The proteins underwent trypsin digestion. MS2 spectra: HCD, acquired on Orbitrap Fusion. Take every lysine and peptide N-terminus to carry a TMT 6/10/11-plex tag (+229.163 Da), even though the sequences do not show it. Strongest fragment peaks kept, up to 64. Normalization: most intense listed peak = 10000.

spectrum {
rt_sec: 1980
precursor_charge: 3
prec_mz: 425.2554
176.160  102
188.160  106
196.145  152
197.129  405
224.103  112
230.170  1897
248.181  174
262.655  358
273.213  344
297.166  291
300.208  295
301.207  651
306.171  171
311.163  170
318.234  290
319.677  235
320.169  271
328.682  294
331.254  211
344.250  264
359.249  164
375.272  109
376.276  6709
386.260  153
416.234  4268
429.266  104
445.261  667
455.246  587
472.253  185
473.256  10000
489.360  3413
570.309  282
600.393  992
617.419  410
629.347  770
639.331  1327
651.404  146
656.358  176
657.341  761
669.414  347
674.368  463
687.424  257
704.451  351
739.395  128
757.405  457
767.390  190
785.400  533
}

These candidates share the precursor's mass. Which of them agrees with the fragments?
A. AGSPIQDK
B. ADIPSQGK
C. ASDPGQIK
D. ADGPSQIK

Choice D (ADGPSQIK). b and y ions matched: 3 for A, 3 for B, 6 for C and 10 for D.

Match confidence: near certain
Peaks accounted for: cleaved tag 230.170; a1 273.213; b1 301.207; y1-NH3 359.249; y1 376.276; b2 416.234; a3 445.261; b3-H2O 455.246; b3 473.256; y2 489.360; b4 570.309; y3-NH3 600.393; y3 617.419; a5 629.347; b5-H2O 639.331; b5 657.341; y4-NH3 687.424; y4 704.451; a6 757.405; b6-H2O 767.390; b6 785.400